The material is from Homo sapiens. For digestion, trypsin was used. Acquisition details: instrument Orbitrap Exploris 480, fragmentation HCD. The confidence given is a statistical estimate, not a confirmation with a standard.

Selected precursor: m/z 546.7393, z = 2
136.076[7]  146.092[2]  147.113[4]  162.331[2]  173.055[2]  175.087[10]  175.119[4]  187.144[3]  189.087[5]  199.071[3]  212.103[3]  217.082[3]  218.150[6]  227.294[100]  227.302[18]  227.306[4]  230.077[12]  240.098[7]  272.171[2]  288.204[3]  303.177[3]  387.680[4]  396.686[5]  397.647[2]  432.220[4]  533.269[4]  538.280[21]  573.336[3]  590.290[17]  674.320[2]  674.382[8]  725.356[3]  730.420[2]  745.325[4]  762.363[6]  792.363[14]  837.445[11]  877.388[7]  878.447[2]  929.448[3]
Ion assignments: 175.119: y1+ | 303.177: y2+ | 432.220: y3+ | 533.269: y4+ | 590.290: y5+ | 792.363: y6+ | 396.686: y6++ | 173.055: b2+ | 230.077: b3+ | 387.680: y6-H2O++
Hits: {"DGGAW[Oxidation]GTEQR": "90%"}
Modifications: oxidation on W5
Chemical formula: C44H65N15O18
Calculated monoisotopic mass: 1091.4632 Da
Share of listed intensity explained: 21%
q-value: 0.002
From protein: Galectin-1 (LGALS1, P09382)
Neutral mass: 1091.464 Da
Residues the ladder does not order: D1-G2